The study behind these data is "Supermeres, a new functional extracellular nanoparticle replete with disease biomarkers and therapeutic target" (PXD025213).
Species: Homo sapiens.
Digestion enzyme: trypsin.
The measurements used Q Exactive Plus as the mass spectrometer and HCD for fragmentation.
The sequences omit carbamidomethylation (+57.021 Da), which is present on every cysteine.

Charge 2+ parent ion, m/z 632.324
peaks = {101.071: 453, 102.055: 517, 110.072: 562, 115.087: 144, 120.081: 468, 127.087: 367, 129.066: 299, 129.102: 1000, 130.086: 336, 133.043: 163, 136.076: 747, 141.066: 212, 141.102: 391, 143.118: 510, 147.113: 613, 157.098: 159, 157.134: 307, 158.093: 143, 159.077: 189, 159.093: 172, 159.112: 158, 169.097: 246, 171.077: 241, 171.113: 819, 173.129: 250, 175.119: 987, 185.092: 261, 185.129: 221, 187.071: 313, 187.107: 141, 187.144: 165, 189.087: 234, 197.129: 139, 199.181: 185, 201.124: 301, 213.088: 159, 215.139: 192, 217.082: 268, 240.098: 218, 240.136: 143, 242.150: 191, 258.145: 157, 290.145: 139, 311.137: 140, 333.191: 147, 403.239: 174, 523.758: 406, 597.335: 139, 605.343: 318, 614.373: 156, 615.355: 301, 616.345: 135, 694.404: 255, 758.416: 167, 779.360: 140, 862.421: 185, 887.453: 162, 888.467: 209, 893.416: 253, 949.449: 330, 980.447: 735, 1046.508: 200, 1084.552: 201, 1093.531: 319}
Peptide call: VALSNM[Dioxidation]NVIDR, 90%
Modifications: dioxidation on M6 | Calculated monoisotopic mass: 1262.6289 Da | Intensity explained: 21% | Cleavages seen: 6 of 10 | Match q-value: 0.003 | Stretches of unproven order: V1-A2, N5-M6, N7-I9
Peak assignments:
143.118 → a2
158.093 → y1-NH3
171.113 → b2
175.119 → y1
290.145 → y2
616.345 → y5
893.416 → y7
980.447 → y8
1093.531 → y9